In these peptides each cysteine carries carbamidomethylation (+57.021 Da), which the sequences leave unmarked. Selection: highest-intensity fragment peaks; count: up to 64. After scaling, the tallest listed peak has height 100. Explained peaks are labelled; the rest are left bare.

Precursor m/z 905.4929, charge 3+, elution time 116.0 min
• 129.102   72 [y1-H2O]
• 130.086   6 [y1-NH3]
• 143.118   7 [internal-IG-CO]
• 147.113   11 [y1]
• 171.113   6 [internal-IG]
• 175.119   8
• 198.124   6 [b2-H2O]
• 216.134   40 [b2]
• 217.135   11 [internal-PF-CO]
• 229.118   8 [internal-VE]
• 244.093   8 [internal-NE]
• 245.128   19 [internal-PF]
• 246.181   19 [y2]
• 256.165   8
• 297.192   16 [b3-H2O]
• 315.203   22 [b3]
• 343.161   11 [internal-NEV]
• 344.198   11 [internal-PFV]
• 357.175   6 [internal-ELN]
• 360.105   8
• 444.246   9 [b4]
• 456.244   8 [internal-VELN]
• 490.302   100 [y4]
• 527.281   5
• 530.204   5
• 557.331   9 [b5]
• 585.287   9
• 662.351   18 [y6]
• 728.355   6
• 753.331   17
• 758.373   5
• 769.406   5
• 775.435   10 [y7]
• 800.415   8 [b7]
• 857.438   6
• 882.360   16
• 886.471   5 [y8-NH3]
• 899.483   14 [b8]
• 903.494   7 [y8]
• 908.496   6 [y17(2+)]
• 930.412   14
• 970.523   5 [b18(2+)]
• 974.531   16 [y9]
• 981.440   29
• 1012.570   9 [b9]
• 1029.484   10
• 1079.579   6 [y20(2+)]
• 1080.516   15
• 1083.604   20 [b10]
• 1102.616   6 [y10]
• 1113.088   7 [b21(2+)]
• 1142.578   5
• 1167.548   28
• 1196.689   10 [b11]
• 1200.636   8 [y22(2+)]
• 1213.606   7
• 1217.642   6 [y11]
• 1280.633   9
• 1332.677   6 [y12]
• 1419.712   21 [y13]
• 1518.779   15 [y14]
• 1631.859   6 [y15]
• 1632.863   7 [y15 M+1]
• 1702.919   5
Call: SKVELNEVLAIVSDDKAQIGDPFVK - 0.99
Modifications: none
Elemental formula: C121H200N30O40
Mass error: +1.1 ppm
Protein match: Large ribosomal subunit protein bL21 (rplU, A0AAI8QGT7)
Location: 31-55
Taxon: Helicobacter cinaedi
Residues the ladder does not order: S1-K2, N6-E7, G20-D21, P22-F23

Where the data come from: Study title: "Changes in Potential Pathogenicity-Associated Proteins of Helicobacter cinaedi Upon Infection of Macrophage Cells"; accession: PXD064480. Species sampled: Helicobacter cinaedi CCUG 18818 = ATCC BAA-847. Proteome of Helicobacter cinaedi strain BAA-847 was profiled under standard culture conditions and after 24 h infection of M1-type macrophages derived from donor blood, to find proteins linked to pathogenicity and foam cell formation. Sample conditions: strain: ATCC BAA-847. The proteins were cleaved with trypsin. Acquisition was done on Q Exactive HF.